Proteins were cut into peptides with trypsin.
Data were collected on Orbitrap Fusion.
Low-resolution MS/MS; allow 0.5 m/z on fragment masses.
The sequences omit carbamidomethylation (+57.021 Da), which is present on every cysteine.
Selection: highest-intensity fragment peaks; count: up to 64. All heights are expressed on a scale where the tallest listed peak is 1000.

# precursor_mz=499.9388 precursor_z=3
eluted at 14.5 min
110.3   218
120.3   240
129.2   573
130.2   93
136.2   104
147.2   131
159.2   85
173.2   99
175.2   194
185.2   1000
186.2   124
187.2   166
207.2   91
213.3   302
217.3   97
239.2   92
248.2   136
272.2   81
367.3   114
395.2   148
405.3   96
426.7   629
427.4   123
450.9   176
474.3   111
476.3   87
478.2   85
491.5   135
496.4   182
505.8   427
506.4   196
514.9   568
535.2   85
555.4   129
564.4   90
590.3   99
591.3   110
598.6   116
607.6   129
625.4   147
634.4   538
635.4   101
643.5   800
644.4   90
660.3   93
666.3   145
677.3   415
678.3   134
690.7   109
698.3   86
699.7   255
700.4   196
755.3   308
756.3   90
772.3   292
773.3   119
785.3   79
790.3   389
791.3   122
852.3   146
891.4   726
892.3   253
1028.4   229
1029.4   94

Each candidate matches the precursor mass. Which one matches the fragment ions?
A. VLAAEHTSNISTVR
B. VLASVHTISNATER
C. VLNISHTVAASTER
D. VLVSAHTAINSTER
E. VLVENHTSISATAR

B.

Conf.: 99%
Annotated peaks: 175.2 -> y1; 185.2 -> a2; 405.3 -> y3; 476.3 -> y4; 514.9 -> y9++; 564.4 -> y10++; 590.3 -> y5; 634.4 -> y12-H2O++; 643.5 -> y12++; 660.3 -> y6-NH3; 677.3 -> y6; 678.3 -> y6 isotope; 790.3 -> y7; 791.3 -> y7 isotope; 891.4 -> y8; 892.3 -> y8 isotope; 1028.4 -> y9; 1029.4 -> y9 isotope